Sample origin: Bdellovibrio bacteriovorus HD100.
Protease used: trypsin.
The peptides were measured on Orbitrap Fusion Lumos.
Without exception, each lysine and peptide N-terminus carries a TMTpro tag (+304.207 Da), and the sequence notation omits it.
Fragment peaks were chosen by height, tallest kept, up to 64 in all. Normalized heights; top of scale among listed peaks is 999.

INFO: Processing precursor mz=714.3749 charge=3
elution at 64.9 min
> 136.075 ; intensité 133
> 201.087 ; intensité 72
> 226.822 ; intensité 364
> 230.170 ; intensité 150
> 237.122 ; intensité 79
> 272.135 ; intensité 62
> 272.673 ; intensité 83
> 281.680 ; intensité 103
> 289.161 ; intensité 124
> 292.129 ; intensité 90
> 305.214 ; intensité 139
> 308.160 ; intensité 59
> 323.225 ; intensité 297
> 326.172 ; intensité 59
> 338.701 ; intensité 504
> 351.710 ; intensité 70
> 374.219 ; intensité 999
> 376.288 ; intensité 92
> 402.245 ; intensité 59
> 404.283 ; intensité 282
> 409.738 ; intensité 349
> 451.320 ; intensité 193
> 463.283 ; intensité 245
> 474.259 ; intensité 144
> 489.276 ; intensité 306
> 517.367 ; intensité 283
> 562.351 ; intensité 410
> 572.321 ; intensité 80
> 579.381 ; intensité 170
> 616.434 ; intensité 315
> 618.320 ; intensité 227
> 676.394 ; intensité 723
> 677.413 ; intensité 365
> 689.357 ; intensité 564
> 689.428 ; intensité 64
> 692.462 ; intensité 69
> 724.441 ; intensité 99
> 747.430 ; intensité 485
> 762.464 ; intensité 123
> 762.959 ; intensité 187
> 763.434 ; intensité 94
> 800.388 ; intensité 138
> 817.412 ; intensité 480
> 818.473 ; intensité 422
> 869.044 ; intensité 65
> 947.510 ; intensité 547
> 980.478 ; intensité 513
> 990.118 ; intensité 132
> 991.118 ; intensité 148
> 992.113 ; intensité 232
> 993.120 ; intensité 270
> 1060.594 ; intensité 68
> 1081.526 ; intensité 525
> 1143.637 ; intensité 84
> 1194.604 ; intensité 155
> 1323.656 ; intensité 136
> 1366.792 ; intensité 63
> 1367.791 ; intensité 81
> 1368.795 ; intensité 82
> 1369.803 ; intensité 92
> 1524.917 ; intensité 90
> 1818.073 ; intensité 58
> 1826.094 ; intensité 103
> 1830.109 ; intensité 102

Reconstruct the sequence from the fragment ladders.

Since the precursor at m/z 714.3749 has charge 3+, its neutral mass is 2140.103 Da.

y series (read from the C-terminus; start 19.018, water plus a proton):
y2 289.161: +270.143 = possibly N + R (order not shown)
y3 402.245: +113.084 = L/I
y4 489.276: +87.031 = S
y5 618.320: +129.044 = E
y6 689.357: +71.037 = A
y7 817.412: +128.055 = Q
y8 980.478: +163.066 = Y
y9 1081.526: +101.048 = T
y10 1194.604: +113.078 = L/I
y11 1323.656: +129.052 = E
Last y ion to whole peptide (MH+): 817.45 = an unassigned stretch

Start at 1.007 (a proton) and follow the b series from the N-terminus:
b2 463.283: +462.276 = possibly A + S, or G + T, after taking off the terminal +304.21 (order not shown)
b3 562.351: +99.068 = V
b4 676.394: +114.043 = N
b5 747.430: +71.036 = A
b6 818.473: +71.043 = A
b7 947.510: +129.037 = E
b8 1060.594: +113.084 = L/I

That gives [462.276 Da]VNAAELTYQAESL[270.143 Da]; these steps do not settle the rest. L stands for leucine or isoleucine, which have the same mass.

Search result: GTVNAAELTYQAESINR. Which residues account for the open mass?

[+304.2071]-GT weighs 462.276, for the gap of 462.276.
NR weighs 270.144, for the gap of 270.143.
Whole peptide: calculated 2140.109 Da, measured 2140.103.

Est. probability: 0.99
Peak annotations: 289.161 [y(2)], 402.245 [y(3)], 489.276 [y(4)], 618.320 [y(5)], 689.357 [y(6)], 817.412 [y(7)], 980.478 [y(8)], 1081.526 [y(9)], 1194.604 [y(10)], 1323.656 [y(11)], 463.283 [b(2)], 562.351 [b(3)], 676.394 [b(4)], 747.430 [b(5)], 818.473 [b(6)], 947.510 [b(7)], 1060.594 [b(8)], 272.135 [y(2)-NH3], 800.388 [y(7)-NH3], 1143.637 [b(9)-H2O], 201.087 [int(AE)], 292.129 [int(YQ)], 136.075 [imm. Y], 305.214 [whole tag]